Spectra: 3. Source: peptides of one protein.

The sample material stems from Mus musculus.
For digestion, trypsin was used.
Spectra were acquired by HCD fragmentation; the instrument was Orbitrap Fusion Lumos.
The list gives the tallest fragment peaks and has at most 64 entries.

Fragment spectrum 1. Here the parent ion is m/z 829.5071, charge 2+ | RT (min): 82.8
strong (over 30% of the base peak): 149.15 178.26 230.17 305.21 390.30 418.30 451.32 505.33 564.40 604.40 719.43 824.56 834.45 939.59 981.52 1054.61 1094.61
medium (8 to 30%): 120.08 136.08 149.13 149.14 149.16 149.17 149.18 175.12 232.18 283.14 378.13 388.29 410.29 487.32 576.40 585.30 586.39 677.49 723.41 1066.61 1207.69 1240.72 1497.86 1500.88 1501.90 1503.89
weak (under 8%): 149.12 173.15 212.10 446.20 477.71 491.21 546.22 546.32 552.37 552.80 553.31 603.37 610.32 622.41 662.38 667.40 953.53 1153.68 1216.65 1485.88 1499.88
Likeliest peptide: (+304.21)-ISVN(+0.98)DFIIK(+304.21)
Certainty: high, 99%
Next best: none in contention
Peaks accounted for: y1 (451.32) | y2 (564.40) | y3 (677.49) | y4 (824.56) | y5 (939.59) | y6 (1054.61) | y7 (1153.68) | y8 (1240.72) | b1 (418.30) | b2 (505.33) | b3 (604.40) | b4 (719.43) | b5 (834.45) | b6 (981.52) | b7 (1094.61) | b8 (1207.69) | b2-18 (487.32) | b3-18 (586.39) | a1 (390.30) | a3 (576.40) | a6 (953.53) | a7 (1066.61) | internal-N(+0.98)DF (378.13) | internal-N(+0.98)DFI (491.21) | immonium F (120.08) | cleaved tag (305.21)

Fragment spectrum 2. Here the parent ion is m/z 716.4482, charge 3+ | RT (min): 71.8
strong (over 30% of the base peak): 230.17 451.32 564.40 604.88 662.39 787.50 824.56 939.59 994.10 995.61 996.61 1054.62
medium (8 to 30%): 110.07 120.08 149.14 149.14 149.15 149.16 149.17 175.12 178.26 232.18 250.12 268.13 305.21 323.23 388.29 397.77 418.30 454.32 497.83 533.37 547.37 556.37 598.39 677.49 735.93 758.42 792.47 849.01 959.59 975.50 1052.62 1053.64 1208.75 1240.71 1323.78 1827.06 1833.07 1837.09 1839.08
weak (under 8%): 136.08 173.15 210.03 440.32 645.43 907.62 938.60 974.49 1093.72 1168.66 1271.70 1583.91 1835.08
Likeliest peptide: (+304.21)-GK(+304.21)ISVN(+0.98)DFIIK(+304.21)
Certainty: high, 99%
Next best: none in contention
Peaks accounted for: y1 (451.32) | y2 (564.40) | y3 (677.49) | y4 (824.56) | y5 (939.59) | y6 (1054.62) | y8 (1240.71) | b2^2 (397.77) | b3 (907.62) | b3^2 (454.32) | b4^2 (497.83) | b5 (1093.72) | b5^2 (547.37) | b6 (1208.75) | b6^2 (604.88) | b7 (1323.78) | b7^2 (662.39) | b8^2 (735.93) | b9^2 (792.47) | b10^2 (849.01) | immonium F (120.08) | cleaved tag (305.21)

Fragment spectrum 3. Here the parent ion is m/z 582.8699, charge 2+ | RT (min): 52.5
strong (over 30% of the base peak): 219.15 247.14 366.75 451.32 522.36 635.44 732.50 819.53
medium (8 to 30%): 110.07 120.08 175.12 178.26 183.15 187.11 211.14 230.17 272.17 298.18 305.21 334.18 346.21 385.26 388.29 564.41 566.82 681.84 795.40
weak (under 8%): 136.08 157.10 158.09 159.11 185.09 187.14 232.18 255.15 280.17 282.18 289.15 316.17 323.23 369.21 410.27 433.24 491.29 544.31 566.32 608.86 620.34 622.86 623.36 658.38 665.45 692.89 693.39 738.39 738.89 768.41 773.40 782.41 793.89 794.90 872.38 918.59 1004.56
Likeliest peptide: VFVSPLAK(+304.21)
Certainty: high, 99%
Next best: none in contention
Peaks accounted for: y1 (451.32) | y2 (522.36) | y3 (635.44) | y4 (732.50) | y4^2 (366.75) | y5 (819.53) | y5^2 (410.27) | y6 (918.59) | b2 (247.14) | b3 (346.21) | b4 (433.24) | a2 (219.15) | internal-SP-28 (157.10) | internal-VS-28 (159.11) | internal-PL-28 (183.15) | internal-SP (185.09) | internal-VS (187.11) | internal-PL (211.14) | internal-SPL-18 (280.17) | internal-PLA (282.18) | internal-SPL (298.18) | internal-FVS-18 (316.17) | internal-FVS (334.18) | internal-SPLA (369.21) | immonium F (120.08) | cleaved tag (305.21)

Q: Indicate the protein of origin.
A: Dihydrolipoyllysine-residue acetyltransferase component of pyruvate dehydrogenase complex, mitochondrial (Dlat, Q8BMF4).

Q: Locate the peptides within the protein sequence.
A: VFVSPLAK (350-357), GKISVNDFIIK (467-477), ISVNDFIIK (469-477).

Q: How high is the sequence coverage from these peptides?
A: 3% of the protein: 19 of 642 residues.